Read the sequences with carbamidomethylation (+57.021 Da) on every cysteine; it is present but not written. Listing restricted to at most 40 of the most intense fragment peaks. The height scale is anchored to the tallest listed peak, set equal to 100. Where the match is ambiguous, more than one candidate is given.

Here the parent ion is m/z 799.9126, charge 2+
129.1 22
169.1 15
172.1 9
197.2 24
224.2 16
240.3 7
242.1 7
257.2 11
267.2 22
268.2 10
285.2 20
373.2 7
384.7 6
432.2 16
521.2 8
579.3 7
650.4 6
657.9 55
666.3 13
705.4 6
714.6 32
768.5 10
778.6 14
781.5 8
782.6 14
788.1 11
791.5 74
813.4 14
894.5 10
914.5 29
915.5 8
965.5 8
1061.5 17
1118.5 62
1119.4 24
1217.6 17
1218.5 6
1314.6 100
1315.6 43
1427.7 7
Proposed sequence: (carb)-KLPVGFTFSFPCR, probability 90%
PTMs: carbamylation on the N-terminus; Calculated monoisotopic mass: 1597.8075 Da; Matched intensity: 68%; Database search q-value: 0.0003; Precursor neutral mass: 1597.811 Da; Stretches of unproven order: P11-R13
Matched peaks: b1 at 172.1, a2 at 257.2, b2-H2O at 267.2, b2 at 285.2, b7-H2O^2+ at 384.7, y3 at 432.2, b5-NH3 at 521.2, y4 at 579.3, y11^2+ at 657.9, y5 at 666.3, y12-H2O^2+ at 705.4, y12^2+ at 714.6, b7-H2O at 768.5, y6 at 813.4, y7 at 914.5, y7 13C at 915.5, y8 at 1061.5, y9 at 1118.5, y9 13C at 1119.4, y10 at 1217.6, y10 13C at 1218.5, y11 at 1314.6, y11 13C at 1315.6, y12 at 1427.7

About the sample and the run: Taxonomy: Mus musculus. The digest was prepared with trypsin. MS2 spectra: HCD, acquired on Orbitrap Fusion ETD. MS2 resolution: low (0.5 m/z tolerance).